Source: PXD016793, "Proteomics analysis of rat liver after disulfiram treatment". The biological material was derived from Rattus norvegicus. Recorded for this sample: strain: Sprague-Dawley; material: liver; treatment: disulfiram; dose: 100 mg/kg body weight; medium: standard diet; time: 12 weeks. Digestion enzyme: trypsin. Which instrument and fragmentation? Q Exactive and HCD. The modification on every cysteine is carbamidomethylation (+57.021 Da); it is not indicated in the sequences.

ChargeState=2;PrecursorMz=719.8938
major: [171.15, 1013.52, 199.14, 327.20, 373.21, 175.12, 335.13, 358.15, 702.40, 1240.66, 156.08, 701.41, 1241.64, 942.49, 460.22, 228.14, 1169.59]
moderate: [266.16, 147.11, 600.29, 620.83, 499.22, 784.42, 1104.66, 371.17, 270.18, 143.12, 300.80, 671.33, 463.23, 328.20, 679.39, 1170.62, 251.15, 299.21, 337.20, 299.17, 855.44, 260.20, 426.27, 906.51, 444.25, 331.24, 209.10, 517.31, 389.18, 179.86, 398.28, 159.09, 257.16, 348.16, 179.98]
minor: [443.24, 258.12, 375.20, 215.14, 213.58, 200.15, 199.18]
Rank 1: VVAGVASALAHKYH(+15.99)
Confidence: 30%
Measured neutral mass: 1437.773 Da
Marked peaks: 171.15 [a2], 1013.52 [y9], 199.14 [b2], 327.20 [b4], 335.13 [y2], 1240.66 [y12], 942.49 [y8], 228.14 [int(VAG)], 1169.59 [y11], 266.16 [int(HK)], 600.29 [y4], 620.83 [y12 2+], 784.42 [y6], 1104.66 [b12], 270.18 [b3], 671.33 [y5], 463.23 [y3], 299.21 [a4], 337.20 [int(AHK)], 299.17 [int(AGVA)], 855.44 [y7], 426.27 [b5], 209.10 [int(AH)]